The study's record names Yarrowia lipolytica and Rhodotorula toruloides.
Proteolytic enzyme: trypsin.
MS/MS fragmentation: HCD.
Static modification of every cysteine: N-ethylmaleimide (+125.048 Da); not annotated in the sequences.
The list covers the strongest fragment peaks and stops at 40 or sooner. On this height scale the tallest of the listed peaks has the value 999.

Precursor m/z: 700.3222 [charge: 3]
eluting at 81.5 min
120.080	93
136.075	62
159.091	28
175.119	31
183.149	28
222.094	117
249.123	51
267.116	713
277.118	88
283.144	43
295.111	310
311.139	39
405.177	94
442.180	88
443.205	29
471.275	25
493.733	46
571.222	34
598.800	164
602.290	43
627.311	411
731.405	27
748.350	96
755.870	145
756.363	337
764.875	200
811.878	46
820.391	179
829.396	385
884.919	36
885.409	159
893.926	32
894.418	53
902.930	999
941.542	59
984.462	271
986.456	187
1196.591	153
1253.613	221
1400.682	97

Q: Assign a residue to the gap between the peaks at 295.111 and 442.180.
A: A difference of 147.069 is observed; it matches phenylalanine (F), residue mass 147.068.

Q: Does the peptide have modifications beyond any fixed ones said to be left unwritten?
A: No modifications to list.

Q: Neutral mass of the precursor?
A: 2097.945 Da, where the mass equals 3 times (m/z − 1.00728).

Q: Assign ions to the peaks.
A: 120.080 (imm. F); 136.075 (imm. Y); 175.119 (y1); 249.123 (int FE-CO); 267.116 (a2); 277.118 (int FE); 283.144 (int YF-CO); 295.111 (b2); 311.139 (int YF); 405.177 (int FEQ); 442.180 (b3); 443.205 (y6++); 493.733 (y7++); 571.222 (b4); 598.800 (y9++); 602.290 (y14+++); 627.311 (y10++); 748.350 (y5); 755.870 (y12-H2O++); 756.363 (y12-NH3++); 764.875 (y12++); 820.391 (y13-H2O++); 829.396 (y13++); 885.409 (y6); 893.926 (y14-H2O++); 894.418 (y14-NH3++); 902.930 (y14++); 984.462 (y15++); 986.456 (y7); 1196.591 (y9); 1253.613 (y10); 1400.682 (y11)

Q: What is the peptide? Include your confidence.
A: MYFEQFGPITHCTIMR (prob. 99%)